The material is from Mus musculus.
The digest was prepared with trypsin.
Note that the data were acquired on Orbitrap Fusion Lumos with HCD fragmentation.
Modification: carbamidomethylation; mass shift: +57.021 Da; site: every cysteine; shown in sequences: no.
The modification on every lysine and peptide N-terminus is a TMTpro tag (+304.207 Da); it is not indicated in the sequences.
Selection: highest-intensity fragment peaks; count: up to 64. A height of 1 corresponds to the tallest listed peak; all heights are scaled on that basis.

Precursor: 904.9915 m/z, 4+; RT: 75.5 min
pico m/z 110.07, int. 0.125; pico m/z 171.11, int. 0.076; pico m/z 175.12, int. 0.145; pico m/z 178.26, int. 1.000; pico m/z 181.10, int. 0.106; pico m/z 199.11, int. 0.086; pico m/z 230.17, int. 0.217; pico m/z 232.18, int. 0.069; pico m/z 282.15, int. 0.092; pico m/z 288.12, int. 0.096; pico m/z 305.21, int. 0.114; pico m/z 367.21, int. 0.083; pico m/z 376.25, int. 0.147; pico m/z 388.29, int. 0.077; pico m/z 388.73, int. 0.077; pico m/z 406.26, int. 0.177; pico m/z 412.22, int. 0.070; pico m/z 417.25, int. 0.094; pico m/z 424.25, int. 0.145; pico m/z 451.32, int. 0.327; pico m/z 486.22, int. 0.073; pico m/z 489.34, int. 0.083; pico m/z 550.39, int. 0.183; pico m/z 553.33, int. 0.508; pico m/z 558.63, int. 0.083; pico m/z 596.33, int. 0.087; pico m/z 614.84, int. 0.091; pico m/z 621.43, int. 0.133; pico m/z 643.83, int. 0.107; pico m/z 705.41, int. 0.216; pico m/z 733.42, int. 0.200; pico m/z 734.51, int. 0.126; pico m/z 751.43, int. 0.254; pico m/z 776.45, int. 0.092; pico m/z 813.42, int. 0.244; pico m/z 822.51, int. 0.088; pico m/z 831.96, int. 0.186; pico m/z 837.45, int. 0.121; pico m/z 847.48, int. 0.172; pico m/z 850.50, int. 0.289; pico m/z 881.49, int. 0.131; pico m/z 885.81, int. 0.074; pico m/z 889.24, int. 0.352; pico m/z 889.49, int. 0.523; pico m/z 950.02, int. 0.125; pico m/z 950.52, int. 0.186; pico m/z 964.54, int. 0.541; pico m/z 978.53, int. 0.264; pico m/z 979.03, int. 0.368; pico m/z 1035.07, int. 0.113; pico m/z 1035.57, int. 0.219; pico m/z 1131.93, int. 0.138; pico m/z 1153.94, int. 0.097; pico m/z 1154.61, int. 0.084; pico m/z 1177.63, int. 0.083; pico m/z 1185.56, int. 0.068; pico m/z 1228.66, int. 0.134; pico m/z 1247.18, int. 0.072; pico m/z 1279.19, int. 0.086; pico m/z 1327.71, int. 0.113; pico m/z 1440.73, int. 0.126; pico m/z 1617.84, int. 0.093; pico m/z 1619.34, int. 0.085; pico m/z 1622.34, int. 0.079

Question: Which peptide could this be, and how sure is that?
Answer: TFPTVNPTTGEVIGHVAEGDRADVDLAVK (confident)

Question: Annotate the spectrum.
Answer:
110.07 → immonium H
288.12 → int(TGE)
305.21 → intact tag
406.26 → b1+
412.22 → int(PTVN)
451.32 → y1+
486.22 → int(PTTGE)
550.39 → y2+
553.33 → b2+
621.43 → y3+
733.42 → b4-H2O+
734.51 → y4+
751.43 → b4+
822.51 → a5+
831.96 → y13++
850.50 → b5+
881.49 → y14++
950.02 → y15++
950.52 → y15++ isotope
964.54 → b6+
978.53 → y16++
979.03 → y16++ isotope
1035.07 → y17++
1035.57 → y17++ isotope
1177.63 → y20++
Probable second peptide in the scan: AITDAAM[+15.9949]MAEELKKEQDTSAHLER, 4+, precursor 904.98. Ions: y1+ 175.12, y3+ 417.25, b2+ 489.34, b4+ 705.41, b5+ 776.45, y7+ 813.42, b6+ 847.48, y11+ 1617.84